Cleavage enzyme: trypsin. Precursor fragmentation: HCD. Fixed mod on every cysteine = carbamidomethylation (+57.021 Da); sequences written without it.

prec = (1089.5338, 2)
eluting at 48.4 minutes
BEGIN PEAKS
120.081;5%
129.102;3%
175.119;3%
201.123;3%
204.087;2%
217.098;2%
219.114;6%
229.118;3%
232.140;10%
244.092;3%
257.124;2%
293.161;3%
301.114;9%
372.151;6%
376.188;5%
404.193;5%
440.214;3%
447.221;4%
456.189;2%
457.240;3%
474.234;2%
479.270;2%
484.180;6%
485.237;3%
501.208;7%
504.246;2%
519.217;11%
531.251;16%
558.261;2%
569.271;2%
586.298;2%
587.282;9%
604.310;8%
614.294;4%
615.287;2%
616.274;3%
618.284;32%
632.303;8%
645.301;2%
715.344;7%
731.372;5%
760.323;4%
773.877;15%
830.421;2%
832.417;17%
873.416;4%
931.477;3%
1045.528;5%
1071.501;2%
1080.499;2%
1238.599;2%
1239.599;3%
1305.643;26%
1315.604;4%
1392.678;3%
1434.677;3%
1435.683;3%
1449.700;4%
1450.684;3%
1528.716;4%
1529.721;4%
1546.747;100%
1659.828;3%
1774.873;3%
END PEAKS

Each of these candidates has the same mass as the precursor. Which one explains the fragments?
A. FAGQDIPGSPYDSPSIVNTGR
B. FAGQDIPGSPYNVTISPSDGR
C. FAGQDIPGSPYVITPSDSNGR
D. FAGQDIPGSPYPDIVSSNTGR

Answer: B
The matched b and y ions number 16 for A, 21 for B, 16 for C and 16 for D.

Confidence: fairly confident
Peak annotations: y1 = 175.12, y2 = 232.14, y5 = 531.25, y6 = 618.28, y7 = 731.37, y8 = 832.42, y9 = 931.48, y10 = 1045.53, y12 = 1305.64, y13 = 1392.68, y14 = 1449.70, y15 = 1546.75, y15²⁺ = 773.88, y16 = 1659.83, y16²⁺ = 830.42, y17 = 1774.87, b2 = 219.11, b4 = 404.19, b5 = 519.22, b6 = 632.30, b9 = 873.42, y15-NH3 = 1529.72, b5-H2O = 501.21, b6-H2O = 614.29, a6 = 604.31, internal VT = 201.12, internal DI = 229.12, internal QD = 244.09, internal AGQ = 257.12, internal GQD = 301.11, internal AGQD = 372.15, internal PYNV = 474.23, internal PGSPYN = 616.27, Imm-F = 120.08